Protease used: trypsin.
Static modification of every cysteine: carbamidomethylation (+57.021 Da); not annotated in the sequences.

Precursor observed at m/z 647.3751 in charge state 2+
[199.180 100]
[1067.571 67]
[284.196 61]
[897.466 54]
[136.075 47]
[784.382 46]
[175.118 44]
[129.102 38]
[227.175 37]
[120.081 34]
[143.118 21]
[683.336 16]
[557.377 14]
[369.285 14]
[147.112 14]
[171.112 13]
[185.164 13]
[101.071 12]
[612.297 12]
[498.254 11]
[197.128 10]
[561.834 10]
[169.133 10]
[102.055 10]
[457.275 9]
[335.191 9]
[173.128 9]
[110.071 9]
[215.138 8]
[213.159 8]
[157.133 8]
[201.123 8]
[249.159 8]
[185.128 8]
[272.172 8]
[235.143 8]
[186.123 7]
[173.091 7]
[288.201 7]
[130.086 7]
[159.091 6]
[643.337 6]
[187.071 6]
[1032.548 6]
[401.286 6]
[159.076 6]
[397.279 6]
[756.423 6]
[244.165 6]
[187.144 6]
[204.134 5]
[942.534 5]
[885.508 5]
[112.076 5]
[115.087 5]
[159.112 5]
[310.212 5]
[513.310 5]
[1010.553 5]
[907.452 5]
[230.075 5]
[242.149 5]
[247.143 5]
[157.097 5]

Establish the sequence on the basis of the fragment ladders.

Precursor m/z 647.3751 at 2+ works out to 1292.736 Da neutral mass.

y series read C-terminus first; origin at water plus a proton (19.018):
y1 147.112: +128.094 = K
y3 335.191: +188.079 = a gap (could be G + M, or S + T, in either order)
y4 498.254: +163.063 = Y
y5 612.297: +114.043 = N
y6 683.336: +71.039 = A
y7 784.382: +101.046 = T
y8 897.466: +113.084 = L/I
y9 1010.553: +113.087 = L/I
y10 1067.571: +57.018 = G
Remaining mass between the last y ion and MH+: 226.17 = possibly L/I + L/I

We read the b series from the N-terminus, starting from a proton (1.007):
b2 227.175: +226.168 = possibly L/I + L/I
b3 284.196: +57.021 = G
b4 397.279: +113.083 = L/I

Putting the steps together: [gap 226.168]GLLTANY[gap 188.079]K. This is not a full sequence. Each L may be isoleucine.

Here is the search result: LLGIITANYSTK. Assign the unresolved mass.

The gap of 226.168 is LL, calculated 226.168.
The gap of 188.079 is ST, calculated 188.080.
Total: 1292.734 Da calculated, 1292.736 Da from the precursor.

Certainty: very high
Assignments: 129.102 is y1-H2O, 130.086 is y1-NH3, 136.075 is immonium Y, 143.118 is LG-CO internal, 147.112 is y1, 171.112 is LG internal, 173.091 is TA internal, 187.144 is IT-CO internal, 197.128 is IT-H2O internal, 199.180 is a2, 215.138 is IT internal, 227.175 is b2, 284.196 is b3, 335.191 is y3, 369.285 is a4, 397.279 is b4, 498.254 is y4, 612.297 is y5, 683.336 is y6, 784.382 is y7, 897.466 is y8, 942.534 is b9-NH3, 1010.553 is y9, 1067.571 is y10